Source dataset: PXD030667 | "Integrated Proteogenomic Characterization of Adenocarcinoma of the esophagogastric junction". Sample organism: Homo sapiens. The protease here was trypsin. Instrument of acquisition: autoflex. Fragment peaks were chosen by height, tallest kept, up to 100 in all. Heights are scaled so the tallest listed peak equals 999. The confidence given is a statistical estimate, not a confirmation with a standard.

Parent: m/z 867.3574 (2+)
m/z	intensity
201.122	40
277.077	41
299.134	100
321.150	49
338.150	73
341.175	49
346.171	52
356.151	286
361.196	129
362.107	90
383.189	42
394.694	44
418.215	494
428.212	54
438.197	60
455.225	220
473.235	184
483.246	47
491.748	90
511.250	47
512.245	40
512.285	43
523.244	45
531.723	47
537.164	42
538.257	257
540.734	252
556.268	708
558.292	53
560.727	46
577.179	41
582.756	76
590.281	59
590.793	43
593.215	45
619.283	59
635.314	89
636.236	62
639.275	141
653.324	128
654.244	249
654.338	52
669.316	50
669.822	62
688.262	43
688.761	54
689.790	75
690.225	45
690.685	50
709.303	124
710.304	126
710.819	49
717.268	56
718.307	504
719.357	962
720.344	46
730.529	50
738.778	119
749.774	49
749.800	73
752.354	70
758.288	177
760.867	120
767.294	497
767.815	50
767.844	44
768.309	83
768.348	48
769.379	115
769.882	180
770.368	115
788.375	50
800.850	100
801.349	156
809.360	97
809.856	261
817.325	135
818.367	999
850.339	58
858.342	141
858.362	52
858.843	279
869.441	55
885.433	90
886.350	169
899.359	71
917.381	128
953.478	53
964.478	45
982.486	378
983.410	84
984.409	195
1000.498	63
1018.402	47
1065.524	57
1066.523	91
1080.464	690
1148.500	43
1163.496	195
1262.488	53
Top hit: TVGTNT(ph)PPS(ph)PGFGWR (confidence 0.98)
Modified residues: phosphorylation on T6 and phosphorylation on S9; Elemental formula: C71H106N20O27P2; Calculated monoisotopic mass: 1732.7012 Da; Precursor error: -0.5 ppm; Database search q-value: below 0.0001; Protein: Tensin-1 (TNS1, Q9HBL0); Protein positions: 1288-1302; Species: Homo sapiens; Neutral mass: 1732.700 Da; Order not fixed by the main ion series: T1-V2, P10-F12, W14-R15
Marked peaks: 201.122 is b2 | 341.175 is b4-H2O | 361.196 is y2 | 362.107 is internal PPS(ph) | 394.694 is y7-H3PO4++ | 418.215 is y3 | 455.225 is b5-H2O | 473.235 is b5 | 491.748 is y9-H3PO4++ | 531.723 is y9-H2O++ | 540.734 is y9++ | 556.268 is b6-H3PO4 | 636.236 is b6-H2O | 639.275 is y11-H3PO4++ | 653.324 is b7-H3PO4 | 654.244 is b6 | 688.262 is y11++ | 688.761 is y11++ iso1 | 689.790 is y12-H3PO4++ | 718.307 is y13-H3PO4++ | 719.357 is y6 | 738.778 is y12++ | 758.288 is y13-H2O++ | 767.294 is y13++ | 767.844 is y14-H3PO4++ | 768.348 is y14-H3PO4++ iso1 | 788.375 is y7-H3PO4 | 818.367 is precursor-H3PO4++ | 858.342 is precursor-H2O++ | 858.843 is precursor-NH3++ | 885.433 is y8-H3PO4 | 886.350 is y7 | 917.381 is b9-H3PO4 | 982.486 is y9-H3PO4 | 983.410 is y8 | 1080.464 is y9 | 1163.496 is y10-H3PO4